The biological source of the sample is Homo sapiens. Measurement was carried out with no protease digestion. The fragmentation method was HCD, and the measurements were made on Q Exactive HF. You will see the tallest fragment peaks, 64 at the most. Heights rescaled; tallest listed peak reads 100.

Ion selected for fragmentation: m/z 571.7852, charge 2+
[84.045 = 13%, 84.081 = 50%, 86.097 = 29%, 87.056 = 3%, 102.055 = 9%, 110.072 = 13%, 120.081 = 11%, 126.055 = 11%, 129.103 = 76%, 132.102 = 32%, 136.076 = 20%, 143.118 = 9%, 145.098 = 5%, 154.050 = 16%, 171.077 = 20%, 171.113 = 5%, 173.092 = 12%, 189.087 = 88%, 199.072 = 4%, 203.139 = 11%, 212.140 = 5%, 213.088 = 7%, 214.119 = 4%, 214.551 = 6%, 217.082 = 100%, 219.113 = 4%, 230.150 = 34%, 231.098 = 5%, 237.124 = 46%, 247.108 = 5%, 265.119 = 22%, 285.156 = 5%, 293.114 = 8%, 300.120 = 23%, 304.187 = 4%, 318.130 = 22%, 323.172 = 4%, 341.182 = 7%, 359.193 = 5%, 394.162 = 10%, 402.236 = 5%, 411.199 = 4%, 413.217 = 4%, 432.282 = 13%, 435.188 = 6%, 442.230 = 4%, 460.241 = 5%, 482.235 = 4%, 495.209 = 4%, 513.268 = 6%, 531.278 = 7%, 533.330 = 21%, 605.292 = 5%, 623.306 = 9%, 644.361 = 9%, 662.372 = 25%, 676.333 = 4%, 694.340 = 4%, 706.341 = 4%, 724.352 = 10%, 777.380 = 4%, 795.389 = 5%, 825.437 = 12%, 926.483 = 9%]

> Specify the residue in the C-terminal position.
That is leucine or isoleucine (L/I).

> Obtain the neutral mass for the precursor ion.
By the relation M = (m/z − 1.00728) × 2, M is 1141.556 Da.

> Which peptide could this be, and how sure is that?
SETYETKTAL [0.99]

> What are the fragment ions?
{"217.082": "b2", "189.087": "a2", "84.081": "imm(K-NH3)", "237.124": "int(TY-CO)", "230.150": "int(TK)", "132.102": "y1", "86.097": "imm(L/I)", "662.372": "y6", "300.120": "b3-H2O", "318.130": "b3", "265.119": "int(TY)", "533.330": "y5", "136.076": "imm(Y)", "432.282": "y4", "84.045": "imm(E-H2O)", "825.437": "y7", "173.092": "int(TA)", "203.139": "y2", "394.162": "int(ETY)", "926.483": "y8", "102.055": "imm(E)", "644.361": "y6-H2O", "293.114": "int(YE)", "341.182": "int(ETK-H2O)", "213.088": "int(ET-H2O)", "212.140": "int(TK-H2O)", "247.108": "int(TY-H2O)", "460.241": "int(ETKT)", "359.193": "int(ETK)", "145.098": "int(TA-CO)", "402.236": "int(TKTA)", "231.098": "int(ET)", "495.209": "int(TYET)", "199.072": "b2-H2O", "304.187": "y3"}

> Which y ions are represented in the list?
y1, y2, y3, y4, y5, y6, y7 and y8.

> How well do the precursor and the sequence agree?
The calculated value is m/z 571.7824, and the resulting error is +4.9 ppm.